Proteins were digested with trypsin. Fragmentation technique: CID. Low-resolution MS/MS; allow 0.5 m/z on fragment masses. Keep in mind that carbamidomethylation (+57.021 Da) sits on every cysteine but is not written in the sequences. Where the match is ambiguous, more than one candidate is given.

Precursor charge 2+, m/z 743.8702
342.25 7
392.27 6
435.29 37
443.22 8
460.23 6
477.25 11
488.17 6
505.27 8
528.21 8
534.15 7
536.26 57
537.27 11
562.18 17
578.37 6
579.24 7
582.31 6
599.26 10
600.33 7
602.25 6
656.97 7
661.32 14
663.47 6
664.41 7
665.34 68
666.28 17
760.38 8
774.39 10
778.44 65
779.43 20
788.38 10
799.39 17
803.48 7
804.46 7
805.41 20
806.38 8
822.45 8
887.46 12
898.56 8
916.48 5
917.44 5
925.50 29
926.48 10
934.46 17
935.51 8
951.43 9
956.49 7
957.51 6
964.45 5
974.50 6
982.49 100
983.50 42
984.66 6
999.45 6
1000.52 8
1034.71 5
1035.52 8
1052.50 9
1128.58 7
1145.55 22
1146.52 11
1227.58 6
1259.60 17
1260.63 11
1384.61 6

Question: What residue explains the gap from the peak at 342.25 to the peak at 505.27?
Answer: The match is tyrosine (Y): gap 163.02, residue mass 163.06.

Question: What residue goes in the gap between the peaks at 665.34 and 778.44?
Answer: With a residue mass of 113.08, leucine or isoleucine (L/I) matches the gap of 113.10.

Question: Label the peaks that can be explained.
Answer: b3 at 342.25, y3 at 435.29, a4 at 477.25, b4-NH3 at 488.17, b4 at 505.27, y4 at 536.26, y4 isotope at 537.27, b5 at 562.18, y5 at 665.34, y5 isotope at 666.28, y6-H2O at 760.38, y6 at 778.44, y6 isotope at 779.43, b7-H2O at 804.46, b7-NH3 at 805.41, b7-NH3 isotope at 806.38, b7 at 822.45, y7 at 925.50, y7 isotope at 926.48, b8-NH3 at 934.46, b8-NH3 isotope at 935.51, b8 at 951.43, y8-H2O at 964.45, y8 at 982.49, y8 isotope at 983.50, b9-NH3 at 1035.52, b9 at 1052.50, y9-NH3 at 1128.58, y9 at 1145.55, y9 isotope at 1146.52, y10 at 1259.60, y10 isotope at 1260.63

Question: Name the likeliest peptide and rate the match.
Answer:
  INNYGFIETPYR (99%)

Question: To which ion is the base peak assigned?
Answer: What appears at m/z 982.49 is y8, namely the last 8 residues (GFIETPYR), charge 1+.

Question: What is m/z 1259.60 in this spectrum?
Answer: m/z: 1259.60 | Ion: y10 | Description: the last 10 residues (NYGFIETPYR), charge 1+

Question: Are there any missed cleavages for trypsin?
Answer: There are none.

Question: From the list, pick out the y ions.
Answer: y3, y4, y5, y6, y7, y8, y9 and y10.